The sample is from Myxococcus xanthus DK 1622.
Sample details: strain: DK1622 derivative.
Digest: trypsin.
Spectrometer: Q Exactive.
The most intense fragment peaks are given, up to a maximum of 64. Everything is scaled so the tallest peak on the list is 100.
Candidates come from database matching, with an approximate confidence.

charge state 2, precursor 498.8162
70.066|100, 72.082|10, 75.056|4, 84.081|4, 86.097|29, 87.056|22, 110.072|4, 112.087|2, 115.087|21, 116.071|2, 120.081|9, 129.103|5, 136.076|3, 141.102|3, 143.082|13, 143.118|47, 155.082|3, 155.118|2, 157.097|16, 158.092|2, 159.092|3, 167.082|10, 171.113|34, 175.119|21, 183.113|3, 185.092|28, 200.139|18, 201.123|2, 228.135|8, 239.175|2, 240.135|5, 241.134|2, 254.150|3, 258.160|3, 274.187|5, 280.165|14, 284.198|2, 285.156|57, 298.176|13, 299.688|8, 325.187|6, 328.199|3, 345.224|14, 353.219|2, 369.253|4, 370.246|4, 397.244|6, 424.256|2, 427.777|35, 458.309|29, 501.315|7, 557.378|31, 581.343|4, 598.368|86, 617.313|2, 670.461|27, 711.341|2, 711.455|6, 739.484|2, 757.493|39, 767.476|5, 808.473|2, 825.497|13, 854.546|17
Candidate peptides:
- AAPSLVLAVR | 99%
Modifications: none
Precursor mass error: +5.1 ppm
Explained intensity: 57%
Backbone bonds with an ion: 8 of 9
Protein match: Oxidoreductase, FAD/FMN-binding (MXAN_3389, Q1D6Y7)
Location: 207-216
Species: Myxococcus xanthus
Residues the ladder does not order: none
Ion assignments:
70.066|100 <imm(P)>, 72.082|10 <imm(V)>, 75.056|4 <?>, 84.081|4 <?>, 86.097|29 <imm(L/I)>, 87.056|22 <?>, 110.072|4 <?>, 112.087|2 <imm(R-NH3)>, 115.087|21 <a2>, 116.071|2 <?>, 120.081|9 <?>, 129.103|5 <?>, 136.076|3 <?>, 141.102|3 <?>, 143.082|13 <b2>, 143.118|47 <?>, 155.082|3 <?>, 155.118|2 <?>, 157.097|16 <int(PS-CO)>, 158.092|2 <y1-NH3>, 159.092|3 <?>, 167.082|10 <int(PS-H2O)>, 171.113|34 <?>, 175.119|21 <y1>, 183.113|3 <int(SL-H2O)>, 185.092|28 <int(PS)>, 200.139|18 <?>, 201.123|2 <int(SL)>, 228.135|8 <?>, 239.175|2 <?>, 240.135|5 <b3>, 241.134|2 <?>, 254.150|3 <?>, 258.160|3 <?>, 274.187|5 <y2>, 280.165|14 <int(PSL-H2O)>, 284.198|2 <int(VLA)>, 285.156|57 <?>, 298.176|13 <int(PSL)>, 299.688|8 <?>, 325.187|6 <?>, 328.199|3 <y3-NH3>, 345.224|14 <y3>, 353.219|2 <?>, 369.253|4 <?>, 370.246|4 <y7-H2O(2+)>, 397.244|6 <int(PSLV)>, 424.256|2 <?>, 427.777|35 <y8(2+)>, 458.309|29 <y4>, 501.315|7 <?>, 557.378|31 <y5>, 581.343|4 <?>, 598.368|86 <?>, 617.313|2 <?>, 670.461|27 <y6>, 711.341|2 <?>, 711.455|6 <?>, 739.484|2 <y7-H2O>, 757.493|39 <y7>, 767.476|5 <?>, 808.473|2 <?>, 825.497|13 <?>, 854.546|17 <y8>
Likely co-fragmented peptide: GINLPGVAVR (2+), giving 171.113 is b2; 285.156 is b3; 501.315 is y5; 598.368 is y6; 711.455 is y7; 825.497 is y8